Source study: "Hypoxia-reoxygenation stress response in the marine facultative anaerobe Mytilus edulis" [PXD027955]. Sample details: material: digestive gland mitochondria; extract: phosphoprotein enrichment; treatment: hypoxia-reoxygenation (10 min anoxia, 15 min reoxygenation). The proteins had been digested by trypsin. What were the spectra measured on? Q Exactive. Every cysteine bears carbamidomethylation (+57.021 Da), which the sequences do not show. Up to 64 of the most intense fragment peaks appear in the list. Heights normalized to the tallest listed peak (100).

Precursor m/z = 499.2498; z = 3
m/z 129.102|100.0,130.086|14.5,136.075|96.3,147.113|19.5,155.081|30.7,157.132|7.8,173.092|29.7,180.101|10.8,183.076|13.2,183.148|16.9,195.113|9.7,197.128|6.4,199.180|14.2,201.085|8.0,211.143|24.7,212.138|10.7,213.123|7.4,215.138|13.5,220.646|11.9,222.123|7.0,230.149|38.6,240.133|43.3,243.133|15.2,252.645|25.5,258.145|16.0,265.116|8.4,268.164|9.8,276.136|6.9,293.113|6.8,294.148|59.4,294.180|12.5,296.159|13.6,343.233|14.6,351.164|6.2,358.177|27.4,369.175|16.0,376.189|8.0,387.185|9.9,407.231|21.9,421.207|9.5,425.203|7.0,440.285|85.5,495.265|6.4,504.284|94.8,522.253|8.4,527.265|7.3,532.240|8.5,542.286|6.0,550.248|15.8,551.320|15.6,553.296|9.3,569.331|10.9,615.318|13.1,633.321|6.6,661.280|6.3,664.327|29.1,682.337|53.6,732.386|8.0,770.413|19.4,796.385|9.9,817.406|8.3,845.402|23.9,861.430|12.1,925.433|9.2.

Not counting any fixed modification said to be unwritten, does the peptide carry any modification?
Yes, specifically oxidation on M11.

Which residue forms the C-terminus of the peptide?
K = lysine.

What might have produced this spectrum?
EALEKEYEPLM[Oxidation]K
Reliability: secure, 99%
Close rivals: none close

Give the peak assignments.
129.102: y1-H2O+
130.086: y1-NH3+
136.075: Imm-Y
147.113: y1+
173.092: a2+
183.076: b2-H2O+
183.148: PL-CO internal
201.085: b2+
211.143: PL internal
215.138: LE-CO internal
220.646: y4-CH4SO++
230.149: y2-CH4SO+
240.133: EK-H2O internal
243.133: LE internal
252.645: y4++
258.145: EK internal
265.116: EY-CO internal
276.136: y2-H2O+
293.113: EY internal
294.148: y2+
296.159: b3-H2O+
343.233: y3-CH4SO+
358.177: PLM[Oxidation] internal
369.175: EKE-H2O internal
387.185: EKE internal
407.231: y3+
421.207: KEY internal
425.203: b4-H2O+
440.285: y4-CH4SO+
495.265: y8-CH4SO++
504.284: y4+
527.265: y8++
550.248: EKEY internal
553.296: b5-H2O+
569.331: y5-CH4SO+
615.318: y5-H2O+
633.321: y5+
682.337: b6-H2O+
732.386: y6-CH4SO+
796.385: y6+
845.402: b7-H2O+
861.430: y7-CH4SO+
925.433: y7+

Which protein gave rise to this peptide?
HSP90B (MEDL_30224, A0A8S3SEB5), residues 272 to 283.